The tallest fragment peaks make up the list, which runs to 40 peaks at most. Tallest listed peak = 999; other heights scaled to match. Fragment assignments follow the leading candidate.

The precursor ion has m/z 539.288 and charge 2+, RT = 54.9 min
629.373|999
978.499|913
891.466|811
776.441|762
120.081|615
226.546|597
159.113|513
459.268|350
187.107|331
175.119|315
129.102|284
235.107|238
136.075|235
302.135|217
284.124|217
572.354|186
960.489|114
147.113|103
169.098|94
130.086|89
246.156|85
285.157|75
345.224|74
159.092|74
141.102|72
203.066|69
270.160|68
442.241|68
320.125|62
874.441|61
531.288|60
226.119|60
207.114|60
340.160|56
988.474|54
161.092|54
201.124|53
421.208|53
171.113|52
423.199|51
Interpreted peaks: y1 +R (175.119); y2 +A (246.156); y3 +V (345.224); y4 +N (459.268); y5 +I (572.354); y6 +G (629.373); y7 +F (776.441); y8 +D (891.466); y9 +S (978.499); b2 +VS (187.107); b3 +D (302.135); y4-NH3 (442.241); y8-NH3 (874.441); y9-H2O (960.489); b2-H2O (169.098); b3-H2O (284.124); a2 (159.113); internal-GI (171.113); internal-SD (203.066); internal-GIN (285.157); internal-DFG (320.125); immonium F (120.081)
Interpretation: VSDFGINVAR
Confidence: 99%
Modifications: none | Formula: C47H76N14O15 | Intensity explained: 76% | Bond coverage: 9 of 9 | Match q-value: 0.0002 | Species: Fervidobacterium changbaicum

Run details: Derived from Fervidobacterium changbaicum. Recorded for this sample: strain: CBS-1; genome: CP026721. Digestion of the proteins employed trypsin. MS used: Orbitrap Exploris 480.